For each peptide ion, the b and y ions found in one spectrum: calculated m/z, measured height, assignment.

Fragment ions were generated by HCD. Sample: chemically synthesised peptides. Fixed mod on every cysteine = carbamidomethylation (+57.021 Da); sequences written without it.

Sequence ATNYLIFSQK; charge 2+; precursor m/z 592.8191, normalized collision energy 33
509.272,100 "y4"
622.356,93 "y5"
735.440,79 "y6"
362.203,72 "y3"
898.503,36 "y7"
287.135,29 "b3"
1012.546,28 "y8"
173.092,26 "b2"
275.171,17 "y2"
147.113,15 "y1"
450.198,15 "b4"
563.282,5 "b5"
1113.594,2 "y9"
676.366,1 "b6"

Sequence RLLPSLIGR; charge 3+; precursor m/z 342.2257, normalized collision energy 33
383.277,100 "b3"
345.224,82 "y3"
232.140,48 "y2"
175.119,36 "y1"
567.361,36 "b5"
270.192,34 "b2"
545.341,33 "y5"
458.309,29 "y4"
642.393,6 "y6"
680.445,6 "b6"
173.116,2 "y3++"
321.700,2 "y6++"
480.329,2 "b4"

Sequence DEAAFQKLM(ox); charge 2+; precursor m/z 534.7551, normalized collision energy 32
245.077,100 "b2"
316.114,62 "b3"
682.359,47 "y5"
535.291,46 "y4"
753.396,31 "y6"
407.232,27 "y3"
824.433,19 "y7"
387.151,14 "b4"
341.683,12 "y5++"
166.053,9 "y1"
279.137,9 "y2"
534.219,4 "b5"
377.202,2 "y6++"
903.457,2 "b8"

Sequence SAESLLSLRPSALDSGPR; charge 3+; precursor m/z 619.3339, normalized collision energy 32
684.883,100 "y13++"
784.941,87 "y15++"
849.463,79 "y16++"
628.341,76 "y12++"
416.225,41 "y4"
741.425,35 "y14++"
159.076,33 "b2"
899.458,20 "y9"
584.825,14 "y11++"
288.119,11 "b3"
528.283,8 "y10++"
375.151,6 "b4"
884.981,5 "y17++"
488.235,4 "b5"
531.252,3 "y5"
644.336,2 "y6"
802.405,2 "y8"
175.119,1 "y1"
450.233,1 "y9++"

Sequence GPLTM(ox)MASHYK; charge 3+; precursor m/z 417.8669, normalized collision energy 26
492.717,100 "y8++"
549.260,89 "y9++"
155.081,74 "b2"
534.267,62 "y4"
736.345,59 "y6"
605.304,50 "y5"
442.194,38 "y7++"
310.176,28 "y2"
516.249,22 "b5"
883.380,21 "y7"
147.113,13 "y1"
447.235,13 "y3"
268.166,9 "b3"
369.213,6 "b4"
597.786,6 "y10++"
647.289,6 "b6"
984.428,6 "y8"
267.637,5 "y4++"
368.676,5 "y6++"
303.156,4 "y5++"
224.121,3 "y3++"
718.326,3 "b7"
471.712,1 "b9++"

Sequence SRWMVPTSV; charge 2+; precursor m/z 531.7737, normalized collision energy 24
660.329,100 "b5"
403.219,58 "y4"
858.429,29 "b7"
205.118,25 "y2"
945.461,12 "b8"
118.086,7 "y1"
473.234,7 "b8++"
379.194,6 "b6++"
561.260,6 "b4"
502.287,5 "y5"
429.718,3 "b7++"
306.166,2 "y3"
430.220,2 "b3"
633.328,2 "y6"

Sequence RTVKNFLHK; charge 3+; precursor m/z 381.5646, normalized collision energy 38
258.156,100 "b2"
284.172,91 "y2"
357.224,77 "b3"
485.319,68 "b4"
147.113,63 "y1"
397.256,27 "y3"
300.185,20 "b5++"
544.324,20 "y4"
658.367,17 "y5"
599.362,13 "b5"
746.431,12 "b6"
373.719,10 "b6++"

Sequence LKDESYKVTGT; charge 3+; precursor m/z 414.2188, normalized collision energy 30
120.066,100 "y1"
242.186,23 "b2"
177.087,20 "y2"
505.298,20 "y5"
357.213,19 "b3"
736.351,11 "b6"
573.288,10 "b5"
564.283,7 "y10++"
486.256,6 "b4"
668.361,6 "y6"
864.446,6 "b7"
278.135,5 "y3"
532.785,5 "b9++"
561.295,5 "b10++"
287.148,3 "b5++"
377.203,2 "y4"
500.235,2 "y9++"
755.393,2 "y7"
963.515,2 "b8"
243.632,1 "b4++"
378.200,1 "y7++"